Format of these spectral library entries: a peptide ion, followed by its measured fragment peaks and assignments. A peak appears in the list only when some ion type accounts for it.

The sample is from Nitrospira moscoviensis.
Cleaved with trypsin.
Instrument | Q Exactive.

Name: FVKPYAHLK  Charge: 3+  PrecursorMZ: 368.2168
84.081 34 (immonium K-17); 86.097 16 (immonium L/I);
110.071 13 (immonium H); 120.080 100 (immonium F);
129.102 62 (y1-18); 130.086 6 (y1-17);
136.074 2 (immonium Y); 147.112 8 (y1);
209.102 3 (int AH); 219.148 13 (a2);
223.153 3 (int HL-28); 228.171 2 (int VK);
247.143 2 (b2); 251.149 6 (int HL);
260.196 2 (y2); 322.185 4 (int AHL);
332.158 1 (int PYA); 364.706 5 (y6^2+);
372.167 1 (int YAH); 397.253 3 (y3);
420.240 5 (y7-17^2+); 428.754 2 (y7^2+);
468.290 4 (y4); 469.217 8 (int PYAH);
582.297 5 (int PYAHL); 631.349 3 (y5);
728.406 15 (y6)
Match confidence: 99%

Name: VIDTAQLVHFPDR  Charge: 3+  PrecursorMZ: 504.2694
110.071 24 (immonium H); 120.080 14 (immonium F);
145.096 6 (int TA-28); 155.081 5 (int TA-18);
158.092 5 (y1-17); 173.092 6 (int TA);
175.118 63 (y1); 185.164 100 (a2);
189.086 12 (int DT-28); 199.070 15 (int DT-18);
200.102 16 (int AQ); 201.123 5 (int ID-28);
213.159 13 (b2); 217.081 20 (int DT);
229.117 7 (int ID); 237.133 5 (int VH);
270.107 19 (int DTA-18); 285.133 6 (int HF);
288.116 5 (int DTA); 301.149 5 (int TAQ);
313.186 6 (int AQL); 336.165 9 (y5^2+);
370.170 7 (y3-17); 387.195 31 (y3);
416.175 13 (int DTAQ); 497.758 10 (y8-17^2+);
534.264 30 (y4); 541.787 7 (y9^2+);
592.309 5 (y10^2+); 649.819 6 (y11^2+);
671.323 47 (y5); 770.391 38 (y6);
883.476 25 (y7); 994.501 4 (y8-17);
1011.541 10 (y8)
Match confidence: 99%